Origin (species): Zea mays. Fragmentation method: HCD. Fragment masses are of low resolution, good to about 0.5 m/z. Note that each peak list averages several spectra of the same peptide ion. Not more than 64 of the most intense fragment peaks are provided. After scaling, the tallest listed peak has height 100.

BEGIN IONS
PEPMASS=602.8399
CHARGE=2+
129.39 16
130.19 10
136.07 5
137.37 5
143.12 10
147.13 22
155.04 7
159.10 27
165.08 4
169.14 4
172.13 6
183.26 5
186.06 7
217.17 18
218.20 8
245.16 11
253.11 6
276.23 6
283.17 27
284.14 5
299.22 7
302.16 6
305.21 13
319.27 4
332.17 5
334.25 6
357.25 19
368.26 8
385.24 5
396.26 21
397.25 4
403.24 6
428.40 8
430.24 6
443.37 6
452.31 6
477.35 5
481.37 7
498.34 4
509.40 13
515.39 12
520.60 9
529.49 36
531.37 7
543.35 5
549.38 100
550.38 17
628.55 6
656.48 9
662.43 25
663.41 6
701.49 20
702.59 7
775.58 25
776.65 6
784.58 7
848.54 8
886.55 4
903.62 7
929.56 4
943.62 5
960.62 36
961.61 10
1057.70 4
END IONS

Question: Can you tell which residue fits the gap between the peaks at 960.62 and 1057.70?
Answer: The distance between the peaks is 97.08, which fits the residue mass of proline (P), 97.05.

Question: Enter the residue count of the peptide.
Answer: Its length is 11 residues.

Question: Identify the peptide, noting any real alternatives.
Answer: FPGQLIPFSAK
Est. probability: 99%
Runners-up: n/a

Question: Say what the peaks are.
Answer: y5 at 549.38 | y10^2 at 529.49 | y9 at 960.62 | y6 at 662.43 | y7 at 775.58 | y1 at 147.13 | a2 at 217.17 | y5 isotope at 550.38 | y3 at 305.21 | b2 at 245.16 | y9 isotope at 961.61 | b6 at 656.48 | y2 at 218.20 | y8 at 903.62 | y5-H2O at 531.37 | y7 isotope at 776.65 | y6 isotope at 663.41 | y4 at 452.31 | b3 at 302.16 | b4 at 430.24 | b5 at 543.35 | y9-NH3 at 943.62 | y10 at 1057.70 | y8-NH3 at 886.55